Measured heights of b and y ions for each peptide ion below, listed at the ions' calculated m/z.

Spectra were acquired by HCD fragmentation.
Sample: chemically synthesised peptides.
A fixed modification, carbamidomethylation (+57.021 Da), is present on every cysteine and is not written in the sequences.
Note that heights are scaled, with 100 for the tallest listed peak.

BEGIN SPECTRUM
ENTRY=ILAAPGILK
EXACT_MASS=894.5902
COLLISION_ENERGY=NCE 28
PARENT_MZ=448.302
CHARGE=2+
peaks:
(147.113, 4) (y1+),
(227.175, 34) (b2+),
(260.197, 7) (y2+),
(264.181, 2) (y5++),
(298.213, 10) (b3+),
(299.700, 1) (y6++),
(369.250, 2) (b4+),
(373.281, 2) (y3+),
(391.760, 2) (y8++),
(430.302, 2) (y4+),
(466.302, 1) (b5+),
(523.324, 8) (b6+),
(527.355, 60) (y5+),
(598.392, 17) (y6+),
(636.408, 2) (b7+),
(669.429, 100) (y7+),
(782.513, 25) (y8+)
END SPECTRUM

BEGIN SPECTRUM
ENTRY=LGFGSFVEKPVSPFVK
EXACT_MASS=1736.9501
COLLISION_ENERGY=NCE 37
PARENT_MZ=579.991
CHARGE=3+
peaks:
(147.113, 24) (y1+),
(171.113, 26) (b2+),
(197.128, 4) (y3++),
(246.181, 24) (y2+),
(318.181, 2) (b3+),
(375.203, 1) (b4+),
(387.231, 5) (y7++),
(393.250, 8) (y3+),
(451.279, 5) (y8++),
(490.302, 54) (y4+),
(565.334, 5) (y10++),
(577.334, 25) (y5+),
(638.869, 5) (y11++),
(676.403, 5) (y6+),
(682.385, 8) (y12++),
(710.895, 20) (y13++),
(773.456, 100) (y7+),
(784.430, 7) (y14++),
(812.940, 13) (y15++),
(901.551, 30) (y8+),
(1030.593, 35) (y9+),
(1129.662, 21) (y10+),
(1276.730, 7) (y11+),
(1363.762, 2) (y12+),
(1420.783, 3) (y13+)
END SPECTRUM

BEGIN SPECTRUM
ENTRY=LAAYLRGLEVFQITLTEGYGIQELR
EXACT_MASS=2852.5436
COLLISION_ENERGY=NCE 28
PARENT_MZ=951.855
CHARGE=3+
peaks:
(175.119, 29) (y1+),
(288.203, 20) (y2+),
(545.304, 22) (y4+),
(617.353, 18) (b11++),
(681.382, 58) (b12++),
(715.410, 88) (y6+),
(737.924, 24) (b13++),
(878.473, 37) (y7+),
(895.514, 31) (b16++),
(935.495, 100) (y8+),
(987.562, 25) (b9+),
(988.546, 32) (b18++),
(1064.537, 59) (y9+),
(1086.631, 35) (b10+),
(1165.585, 88) (y10+),
(1233.699, 42) (b11+),
(1278.669, 40) (y11+),
(1361.758, 35) (b12+),
(1379.717, 35) (y12+)
END SPECTRUM

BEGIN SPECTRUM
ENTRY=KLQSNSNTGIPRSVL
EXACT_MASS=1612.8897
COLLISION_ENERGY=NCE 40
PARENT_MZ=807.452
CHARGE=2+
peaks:
(132.102, 2) (y1+),
(242.186, 14) (b2+),
(370.245, 12) (b3+),
(371.235, 1) (y7++),
(457.277, 15) (b4+),
(474.303, 6) (y4+),
(571.356, 100) (y5+),
(684.440, 8) (y6+),
(741.462, 33) (y7+),
(772.395, 2) (b7+),
(842.509, 24) (y8+),
(930.464, 5) (b9+),
(956.552, 21) (y9+),
(1043.584, 29) (y10+),
(1140.601, 7) (b11+),
(1157.627, 20) (y11+),
(1244.659, 42) (y12+),
(1372.718, 22) (y13+),
(1485.802, 7) (y14+)
END SPECTRUM

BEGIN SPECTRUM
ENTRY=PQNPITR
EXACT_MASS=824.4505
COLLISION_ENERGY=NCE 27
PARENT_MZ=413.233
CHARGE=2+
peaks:
(175.119, 5) (y1+),
(226.119, 50) (b2+),
(243.655, 4) (y4++),
(276.167, 4) (y2+),
(300.677, 1) (y5++),
(340.162, 22) (b3+),
(364.706, 3) (y6++),
(389.251, 2) (y3+),
(437.214, 1) (b4+),
(486.303, 53) (y4+),
(550.298, 1) (b5+),
(600.346, 100) (y5+),
(651.346, 1) (b6+),
(728.405, 39) (y6+)
END SPECTRUM

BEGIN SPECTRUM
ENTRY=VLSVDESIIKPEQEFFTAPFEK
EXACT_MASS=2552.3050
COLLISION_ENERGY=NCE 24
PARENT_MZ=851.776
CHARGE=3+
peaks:
(147.113, 1) (y1+),
(213.160, 38) (b2+),
(276.155, 1) (y2+),
(300.192, 13) (b3+),
(399.260, 3) (b4+),
(514.287, 4) (b5+),
(520.277, 14) (y4+),
(558.274, 1) (y9++),
(591.314, 6) (y5+),
(643.330, 3) (b6+),
(692.361, 10) (y6+),
(730.362, 1) (b7+),
(735.351, 16) (y12++),
(784.414, 1) (b14++),
(799.398, 24) (y13++),
(839.430, 12) (y7+),
(843.446, 4) (b8+),
(855.940, 21) (y14++),
(857.949, 1) (b15++),
(912.483, 10) (y15++),
(955.999, 28) (y16++),
(986.498, 7) (y8+),
(1020.520, 17) (y17++),
(1078.033, 53) (y18++),
(1084.625, 1) (b10+),
(1115.541, 4) (y9+),
(1127.568, 20) (y19++),
(1171.083, 100) (y20++),
(1227.626, 6) (y21++),
(1243.599, 1) (y10+),
(1469.695, 13) (y12+),
(1597.790, 2) (y13+)
END SPECTRUM

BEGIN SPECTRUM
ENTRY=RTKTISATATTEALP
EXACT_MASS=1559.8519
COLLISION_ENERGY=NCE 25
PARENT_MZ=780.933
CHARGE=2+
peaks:
(116.071, 7) (y1+),
(229.155, 7) (y2+),
(487.299, 1) (b4+),
(516.296, 2) (b10++),
(566.820, 4) (b11++),
(600.383, 3) (b5+),
(631.330, 21) (y6+),
(631.341, 21) (b12++),
(666.859, 100) (b13++),
(687.415, 1) (b6+),
(723.402, 94) (b14++),
(930.537, 3) (b9+),
(1031.584, 3) (b10+),
(1332.712, 8) (b13+),
(1445.796, 3) (b14+)
END SPECTRUM

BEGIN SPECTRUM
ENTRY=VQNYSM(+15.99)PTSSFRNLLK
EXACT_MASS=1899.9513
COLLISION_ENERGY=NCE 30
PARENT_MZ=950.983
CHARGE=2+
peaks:
(147.113, 9) (y1+),
(228.134, 54) (b2+),
(260.197, 8) (y2+),
(342.177, 35) (b3+),
(373.281, 2) (y3+),
(487.324, 4) (y4+),
(505.241, 10) (b4+),
(581.833, 7) (y10++),
(592.273, 6) (b5+),
(643.425, 6) (y5+),
(655.350, 2) (y11++),
(698.866, 6) (y12++),
(739.308, 5) (b6+),
(780.398, 2) (y13++),
(790.493, 2) (y6+),
(821.388, 2) (b14++),
(837.419, 9) (y14++),
(877.525, 9) (y7+),
(901.449, 6) (y15++),
(964.557, 11) (y8+),
(1065.605, 6) (y9+),
(1162.658, 100) (y10+),
(1309.693, 7) (y11+),
(1396.725, 13) (y12+),
(1559.789, 3) (y13+),
(1673.832, 2) (y14+)
END SPECTRUM

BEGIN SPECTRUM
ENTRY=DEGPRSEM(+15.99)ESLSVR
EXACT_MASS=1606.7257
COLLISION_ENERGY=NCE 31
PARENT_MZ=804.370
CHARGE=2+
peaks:
(175.119, 20) (y1+),
(245.077, 2) (b2+),
(274.187, 3) (y2+),
(302.098, 1) (b3+),
(361.219, 4) (y3+),
(474.303, 2) (y4+),
(555.252, 2) (b5+),
(561.336, 13) (y5+),
(567.722, 2) (b10++),
(624.264, 1) (b11++),
(653.825, 2) (y11++),
(667.780, 1) (b12++),
(682.335, 60) (y12++),
(690.378, 3) (y6+),
(746.857, 100) (y13++),
(771.327, 7) (b7+),
(837.413, 5) (y7+),
(1047.405, 4) (b9+),
(1053.488, 5) (y9+),
(1134.437, 2) (b10+),
(1247.521, 4) (b11+),
(1334.553, 3) (b12+),
(1433.621, 5) (b13+)
END SPECTRUM

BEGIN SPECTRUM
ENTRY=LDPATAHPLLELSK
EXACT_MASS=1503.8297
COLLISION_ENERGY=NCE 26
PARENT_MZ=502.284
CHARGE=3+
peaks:
(147.113, 5) (y1+),
(229.118, 29) (b2+),
(234.145, 3) (y2+),
(326.171, 1) (b3+),
(347.229, 2) (y3+),
(400.250, 15) (y7++),
(468.779, 2) (y8++),
(476.271, 2) (y4+),
(498.256, 1) (b5+),
(504.298, 1) (y9++),
(554.822, 10) (y10++),
(589.356, 3) (y5+),
(590.340, 14) (y11++),
(638.867, 100) (y12++),
(696.380, 13) (y13++),
(799.492, 9) (y7+),
(936.551, 2) (y8+),
(1007.588, 1) (y9+),
(1108.636, 1) (y10+)
END SPECTRUM

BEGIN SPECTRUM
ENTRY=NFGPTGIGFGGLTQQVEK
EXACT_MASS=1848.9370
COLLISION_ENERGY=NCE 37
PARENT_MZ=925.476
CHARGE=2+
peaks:
(147.113, 24) (y1+),
(262.119, 52) (b2+),
(276.155, 21) (y2+),
(319.140, 26) (b3+),
(375.224, 27) (y3+),
(503.282, 34) (y4+),
(574.262, 7) (b6+),
(631.341, 26) (y5+),
(687.346, 11) (b7+),
(732.389, 56) (y6+),
(744.367, 4) (b8+),
(845.473, 8) (y7+),
(902.494, 24) (y8+),
(959.516, 69) (y9+),
(1106.584, 22) (y10+),
(1163.605, 100) (y11+),
(1276.690, 10) (y12+),
(1333.711, 20) (y13+),
(1434.759, 5) (y14+),
(1588.833, 4) (y16+)
END SPECTRUM